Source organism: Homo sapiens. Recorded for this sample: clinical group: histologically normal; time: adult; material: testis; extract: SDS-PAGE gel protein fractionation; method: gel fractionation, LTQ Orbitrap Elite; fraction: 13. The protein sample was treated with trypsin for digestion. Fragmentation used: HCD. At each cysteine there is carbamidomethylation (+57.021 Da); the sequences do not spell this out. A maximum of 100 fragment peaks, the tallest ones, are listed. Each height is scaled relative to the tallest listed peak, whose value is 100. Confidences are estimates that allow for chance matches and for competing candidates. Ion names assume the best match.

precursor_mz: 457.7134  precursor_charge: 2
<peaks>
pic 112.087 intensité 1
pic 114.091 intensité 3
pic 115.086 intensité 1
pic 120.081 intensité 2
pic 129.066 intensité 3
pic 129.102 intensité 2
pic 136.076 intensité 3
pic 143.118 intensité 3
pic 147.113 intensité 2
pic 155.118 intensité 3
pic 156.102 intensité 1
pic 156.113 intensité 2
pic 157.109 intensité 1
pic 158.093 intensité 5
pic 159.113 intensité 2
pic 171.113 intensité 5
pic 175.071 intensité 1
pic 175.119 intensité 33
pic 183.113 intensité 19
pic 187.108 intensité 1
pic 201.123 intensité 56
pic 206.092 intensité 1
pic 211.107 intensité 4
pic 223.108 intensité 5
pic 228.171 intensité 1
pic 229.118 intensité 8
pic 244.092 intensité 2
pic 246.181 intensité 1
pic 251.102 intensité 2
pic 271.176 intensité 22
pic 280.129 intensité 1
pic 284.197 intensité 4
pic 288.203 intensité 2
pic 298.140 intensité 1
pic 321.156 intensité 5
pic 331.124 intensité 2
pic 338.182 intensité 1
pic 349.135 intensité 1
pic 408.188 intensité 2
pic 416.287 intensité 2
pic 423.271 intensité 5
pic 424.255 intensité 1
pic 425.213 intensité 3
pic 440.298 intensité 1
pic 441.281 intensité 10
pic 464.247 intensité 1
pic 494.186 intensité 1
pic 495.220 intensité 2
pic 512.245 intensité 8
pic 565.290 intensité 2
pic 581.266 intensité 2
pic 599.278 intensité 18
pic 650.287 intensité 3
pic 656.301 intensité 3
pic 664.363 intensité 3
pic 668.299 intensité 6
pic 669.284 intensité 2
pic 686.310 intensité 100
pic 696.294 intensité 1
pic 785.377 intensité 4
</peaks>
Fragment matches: 175.119 y1 +R, 338.182 y2 +Y, 425.213 y3 +S, 512.245 y4 +S, 599.278 y5 +S, 686.310 y6 +S, 785.377 y7 +V, 229.118 b2 +[Acetyl]-SV, 157.109 y1-H2O, 158.093 y1-NH3, 321.156 y2-NH3, 408.188 y3-NH3, 495.220 y4-NH3, 581.266 y5-H2O, 668.299 y6-H2O, 669.284 y6-NH3, 211.107 b2-H2O, 298.140 b3-H2O, 201.123 a2, 159.113 int. VS-CO, 175.071 int. SS, 187.108 int. VS, 223.108 int. SY-CO, 251.102 int. SY, 349.135 int. SSSS, 112.087 imm. R-NH3, 136.076 imm. Y
Rank 1: [Acetyl]-SVSSSSYR (firm)
Formula: C37H59N11O16; Monoisotopic mass: 913.4141 Da; Share of listed intensity explained: 70%; Bonds covered: 7 of 7; Measured neutral mass: 913.412 Da; Residues whose order the peaks leave open: none